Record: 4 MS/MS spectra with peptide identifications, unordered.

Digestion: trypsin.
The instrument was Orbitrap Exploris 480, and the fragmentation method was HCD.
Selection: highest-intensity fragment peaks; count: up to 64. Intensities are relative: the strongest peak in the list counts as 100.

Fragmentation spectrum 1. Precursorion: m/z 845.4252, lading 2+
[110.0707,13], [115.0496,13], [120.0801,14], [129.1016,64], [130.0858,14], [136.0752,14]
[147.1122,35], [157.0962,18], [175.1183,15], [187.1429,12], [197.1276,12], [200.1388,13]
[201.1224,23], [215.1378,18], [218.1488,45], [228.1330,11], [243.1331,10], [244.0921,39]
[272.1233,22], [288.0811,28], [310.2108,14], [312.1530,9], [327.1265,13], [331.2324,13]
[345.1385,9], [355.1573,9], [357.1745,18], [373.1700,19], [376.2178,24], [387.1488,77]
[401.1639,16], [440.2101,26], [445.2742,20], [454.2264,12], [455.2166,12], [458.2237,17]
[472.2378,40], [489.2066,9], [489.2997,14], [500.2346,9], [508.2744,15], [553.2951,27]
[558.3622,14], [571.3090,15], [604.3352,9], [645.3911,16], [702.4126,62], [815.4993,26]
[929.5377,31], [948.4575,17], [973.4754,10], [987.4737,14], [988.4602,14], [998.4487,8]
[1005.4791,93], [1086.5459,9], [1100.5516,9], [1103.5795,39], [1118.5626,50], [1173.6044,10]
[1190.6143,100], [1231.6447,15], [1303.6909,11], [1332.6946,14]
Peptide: VGDDISC[+71.0371]NLGSLNIAK
Estimated confidence: 90%
Peak identities: 129.1016 is a2; 130.0858 is y1-NH3; 147.1122 is y1; 157.0962 is b2; 200.1388 is y2-H2O; 201.1224 is y2-NH3; 218.1488 is y2; 228.1330 is internal NL; 272.1233 is b3; 288.0811 is internal GDD; 331.2324 is y3; 387.1488 is b4; 401.1639 is internal GDDI; 445.2742 is y4; 472.2378 is a5; 489.2066 is internal ISC[+71.0371]N; 500.2346 is b5; 558.3622 is y5; 645.3911 is y6; 702.4126 is y7; 815.4993 is y8; 929.5377 is y9; 1086.5459 is y10-NH3; 1103.5795 is y10; 1190.6143 is y11; 1303.6909 is y12

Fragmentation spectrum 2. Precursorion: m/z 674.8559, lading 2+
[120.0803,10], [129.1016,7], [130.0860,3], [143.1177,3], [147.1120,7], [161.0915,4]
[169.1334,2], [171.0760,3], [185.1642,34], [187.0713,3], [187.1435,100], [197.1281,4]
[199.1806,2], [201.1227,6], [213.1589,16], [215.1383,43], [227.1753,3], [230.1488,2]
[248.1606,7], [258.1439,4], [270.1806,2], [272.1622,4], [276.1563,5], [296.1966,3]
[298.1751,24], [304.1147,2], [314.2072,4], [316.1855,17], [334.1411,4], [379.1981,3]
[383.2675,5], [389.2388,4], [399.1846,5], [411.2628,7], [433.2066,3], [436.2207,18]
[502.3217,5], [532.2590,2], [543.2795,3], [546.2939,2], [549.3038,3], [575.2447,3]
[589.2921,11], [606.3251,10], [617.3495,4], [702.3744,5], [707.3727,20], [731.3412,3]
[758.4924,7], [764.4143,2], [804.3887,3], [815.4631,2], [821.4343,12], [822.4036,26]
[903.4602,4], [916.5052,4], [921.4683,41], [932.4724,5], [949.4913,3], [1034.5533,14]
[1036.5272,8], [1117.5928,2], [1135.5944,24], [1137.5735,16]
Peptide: GEFVTLLGPSGSGK
Estimated confidence: 90%
Calculated mass: 1347.7034 Da | Cleavages seen: 7 of 13
Peak identities: 120.0803 is Imm-F; 129.1016 is y1-H2O; 130.0860 is y1-NH3; 147.1120 is y1; 187.0713 is b2; 334.1411 is b3; 433.2066 is b4; 589.2921 is y7; 702.3744 is y8; 815.4631 is y9; 916.5052 is y10
Another precursor seems to contribute: TLTIVDTGIGMTK, 2+, precursor 675.37. Ions: 215.1383 is b2; 248.1606 is y2; 316.1855 is b3; 379.1981 is y3; 436.2207 is y4; 549.3038 is y5; 606.3251 is y6; 707.3727 is y7; 822.4036 is y8; 921.4683 is y9; 1034.5533 is y10; 1135.5944 is y11

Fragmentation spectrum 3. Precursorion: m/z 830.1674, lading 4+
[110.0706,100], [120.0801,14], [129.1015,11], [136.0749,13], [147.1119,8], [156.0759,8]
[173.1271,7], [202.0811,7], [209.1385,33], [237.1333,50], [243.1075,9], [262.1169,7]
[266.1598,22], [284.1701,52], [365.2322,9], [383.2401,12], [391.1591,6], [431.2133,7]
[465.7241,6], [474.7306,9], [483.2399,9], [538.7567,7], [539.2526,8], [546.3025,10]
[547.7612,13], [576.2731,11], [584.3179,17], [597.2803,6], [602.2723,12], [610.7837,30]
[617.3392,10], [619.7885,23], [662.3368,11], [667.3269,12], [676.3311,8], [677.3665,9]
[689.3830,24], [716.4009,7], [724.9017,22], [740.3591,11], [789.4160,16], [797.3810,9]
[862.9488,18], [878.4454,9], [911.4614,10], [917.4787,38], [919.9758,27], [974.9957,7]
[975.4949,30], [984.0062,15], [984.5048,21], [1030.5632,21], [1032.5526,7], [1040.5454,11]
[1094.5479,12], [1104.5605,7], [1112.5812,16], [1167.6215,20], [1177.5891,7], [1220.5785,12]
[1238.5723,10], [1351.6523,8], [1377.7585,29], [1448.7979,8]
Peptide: HVKPSQSNSEGSIQNFEAPIHISNVAYVHK
Estimated confidence: 99%
Calculated mass: 3316.6589 Da | Cleavages seen: 23 of 29
Peak identities: 110.0706 is Imm-H; 120.0801 is Imm-F; 129.1015 is y1-H2O; 136.0749 is Imm-Y; 147.1119 is y1; 202.0811 is internal SN; 209.1385 is a2; 237.1333 is b2; 243.1075 is internal QN; 262.1169 is internal NF; 266.1598 is y2-H2O; 284.1701 is y2; 365.2322 is b3; 383.2401 is y3; 391.1591 is internal NFE; 431.2133 is b8-NH3++; 474.7306 is b9-NH3++; 483.2399 is b9++; 538.7567 is b10-H2O++; 539.2526 is b10-NH3++; 546.3025 is y4; 547.7612 is b10++; 576.2731 is b11++; 584.3179 is y10++; 610.7837 is b12-H2O++; 617.3392 is y5; 619.7885 is b12++; 667.3269 is b13-H2O++; 676.3311 is b13++; 677.3665 is b6; 689.3830 is y12++; 716.4009 is y6; 724.9017 is y13++; 740.3591 is b14++; 789.4160 is y14++; 797.3810 is b15++; 862.9488 is y15++; 878.4454 is b8; 911.4614 is y16-NH3++; 917.4787 is y8; 919.9758 is y16++; 974.9957 is y17-H2O++; 975.4949 is y17-NH3++; 984.0062 is y17++; 984.5048 is y17++ M+1; 1030.5632 is y9; 1040.5454 is y18++; 1112.5812 is y20++; 1167.6215 is y10; 1238.5723 is b12; 1351.6523 is b13; 1377.7585 is y12; 1448.7979 is y13

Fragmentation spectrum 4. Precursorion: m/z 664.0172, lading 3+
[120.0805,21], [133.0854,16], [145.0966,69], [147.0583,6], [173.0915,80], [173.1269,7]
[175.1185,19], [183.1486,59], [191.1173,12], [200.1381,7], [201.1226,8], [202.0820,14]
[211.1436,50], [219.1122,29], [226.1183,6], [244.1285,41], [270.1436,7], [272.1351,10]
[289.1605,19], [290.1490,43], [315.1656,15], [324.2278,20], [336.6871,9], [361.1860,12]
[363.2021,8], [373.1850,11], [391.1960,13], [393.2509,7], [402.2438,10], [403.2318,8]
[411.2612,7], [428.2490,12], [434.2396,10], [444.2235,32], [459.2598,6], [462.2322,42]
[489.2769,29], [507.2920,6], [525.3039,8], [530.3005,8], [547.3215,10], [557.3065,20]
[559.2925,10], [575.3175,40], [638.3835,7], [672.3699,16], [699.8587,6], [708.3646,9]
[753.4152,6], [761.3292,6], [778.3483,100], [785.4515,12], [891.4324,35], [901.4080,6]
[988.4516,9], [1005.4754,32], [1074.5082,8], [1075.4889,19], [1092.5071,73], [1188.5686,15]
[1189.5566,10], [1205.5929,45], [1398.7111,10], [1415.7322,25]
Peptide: TAAFAIPILSNLDC[+71.0371]SINR
Estimated confidence: 90%
Peak identities: 120.0805 is Imm-F; 145.0966 is a2; 173.0915 is b2; 173.1269 is internal LS-CO; 175.1185 is y1; 183.1486 is internal IP-CO; 191.1173 is internal AF-CO; 201.1226 is internal LS; 202.0820 is internal SN; 211.1436 is internal IP; 219.1122 is internal AF; 226.1183 is b3-H2O; 244.1285 is b3; 272.1351 is y2-NH3; 289.1605 is y2; 290.1490 is internal AAF; 315.1656 is internal LSN; 324.2278 is internal IPI; 361.1860 is internal AAFA; 363.2021 is a4; 373.1850 is b4-H2O; 391.1960 is b4; 402.2438 is y3; 403.2318 is internal AFAI; 411.2612 is internal PILS; 428.2490 is internal ILSN; 434.2396 is a5; 444.2235 is b5-H2O; 462.2322 is b5; 489.2769 is y4; 525.3039 is internal PILSN; 547.3215 is a6; 557.3065 is b6-H2O; 575.3175 is b6; 638.3835 is internal PILSNL; 672.3699 is b7; 699.8587 is y12-NH3++; 708.3646 is y12++; 761.3292 is y6-NH3; 778.3483 is y6; 785.4515 is b8; 891.4324 is y7; 988.4516 is y8-NH3; 1005.4754 is y8; 1075.4889 is y9-NH3; 1092.5071 is y9; 1188.5686 is y10-NH3; 1205.5929 is y10; 1398.7111 is y12-NH3; 1415.7322 is y12